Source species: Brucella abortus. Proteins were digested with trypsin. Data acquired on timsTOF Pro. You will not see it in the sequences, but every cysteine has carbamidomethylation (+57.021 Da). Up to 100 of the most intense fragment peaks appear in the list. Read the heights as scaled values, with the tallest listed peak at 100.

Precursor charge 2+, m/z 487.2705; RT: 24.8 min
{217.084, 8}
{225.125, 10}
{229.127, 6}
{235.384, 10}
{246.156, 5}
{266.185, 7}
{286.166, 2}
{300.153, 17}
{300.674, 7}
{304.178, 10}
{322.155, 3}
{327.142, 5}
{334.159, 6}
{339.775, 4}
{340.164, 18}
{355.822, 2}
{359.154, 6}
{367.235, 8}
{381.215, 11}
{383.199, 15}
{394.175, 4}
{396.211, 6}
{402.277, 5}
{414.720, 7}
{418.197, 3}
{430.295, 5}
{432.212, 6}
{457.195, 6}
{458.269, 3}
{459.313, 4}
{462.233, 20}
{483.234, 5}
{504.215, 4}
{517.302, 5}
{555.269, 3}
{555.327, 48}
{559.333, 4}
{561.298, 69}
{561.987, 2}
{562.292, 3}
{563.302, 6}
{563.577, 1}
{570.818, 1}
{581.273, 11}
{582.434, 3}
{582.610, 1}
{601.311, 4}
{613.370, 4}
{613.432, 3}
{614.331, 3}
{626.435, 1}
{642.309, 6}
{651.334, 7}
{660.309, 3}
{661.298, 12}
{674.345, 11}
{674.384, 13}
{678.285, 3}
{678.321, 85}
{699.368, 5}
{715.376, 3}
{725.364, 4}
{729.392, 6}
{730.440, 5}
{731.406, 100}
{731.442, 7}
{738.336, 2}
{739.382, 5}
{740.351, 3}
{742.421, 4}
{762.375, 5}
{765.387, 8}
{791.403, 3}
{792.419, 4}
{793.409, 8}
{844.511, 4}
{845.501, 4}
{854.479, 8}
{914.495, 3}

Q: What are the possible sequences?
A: ELGIVTDAR (confident)

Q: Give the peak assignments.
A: 731.406 y7, 561.298 y5, 462.233 y4, 300.153 b3, 674.384 y6, 225.125 b2-H2O, 229.127 y2-NH3, 246.156 y2

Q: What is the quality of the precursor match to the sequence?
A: Using the theoretical m/z of 487.2693, one obtains an error of +2.5 ppm.

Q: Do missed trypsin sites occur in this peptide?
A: Count: 0.

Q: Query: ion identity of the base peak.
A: m/z 731.406 is due to y7, that is, the last 7 residues (GIVTDAR), charge 1+.

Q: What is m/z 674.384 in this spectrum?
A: m/z 674.384 is identified as y6, representing the last 6 residues (IVTDAR), charge 1+.